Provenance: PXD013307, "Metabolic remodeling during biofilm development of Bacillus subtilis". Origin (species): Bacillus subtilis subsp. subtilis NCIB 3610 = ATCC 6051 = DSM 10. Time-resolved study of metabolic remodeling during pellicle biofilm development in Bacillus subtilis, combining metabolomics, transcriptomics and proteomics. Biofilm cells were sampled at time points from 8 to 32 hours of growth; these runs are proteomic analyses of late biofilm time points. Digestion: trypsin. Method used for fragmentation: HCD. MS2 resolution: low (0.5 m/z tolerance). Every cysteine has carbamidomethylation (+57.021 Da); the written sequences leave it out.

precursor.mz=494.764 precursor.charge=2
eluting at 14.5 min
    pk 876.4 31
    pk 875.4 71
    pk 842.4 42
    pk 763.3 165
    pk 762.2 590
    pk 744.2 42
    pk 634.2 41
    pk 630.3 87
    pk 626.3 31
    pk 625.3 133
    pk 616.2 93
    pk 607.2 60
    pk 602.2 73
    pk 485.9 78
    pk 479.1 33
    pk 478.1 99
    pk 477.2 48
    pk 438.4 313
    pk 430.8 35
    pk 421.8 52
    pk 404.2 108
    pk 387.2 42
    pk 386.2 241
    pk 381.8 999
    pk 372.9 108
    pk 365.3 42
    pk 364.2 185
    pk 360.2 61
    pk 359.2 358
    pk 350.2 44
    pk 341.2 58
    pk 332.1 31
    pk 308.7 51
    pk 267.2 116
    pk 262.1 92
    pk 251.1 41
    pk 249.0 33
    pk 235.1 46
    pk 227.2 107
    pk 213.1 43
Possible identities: {"IIHEHPDK": "confident"}
Chemical formula: C44H69N13O13 | Monoisotopic mass: 987.5138 Da | Matched intensity: 73% | Bond coverage: 6 of 7 | Protein: Quinolinate synthase (nadA, Q9KWZ1)
Peaks accounted for: 262.1: y2; 359.2: y3; 625.3: y5; 762.2: y6; 381.8: y6²⁺; 875.4: y7; 438.4: y7²⁺; 227.2: b2; 364.2: b3; 630.3: b5; 842.4: b7; 341.2: y3-H2O; 478.1: y4-H2O; 607.2: y5-H2O; 485.9: parent-H2O²⁺; 360.2: y3 isotope; 365.3: b3 isotope; 626.3: y5 isotope; 763.3: y6 isotope; 876.4: y7 isotope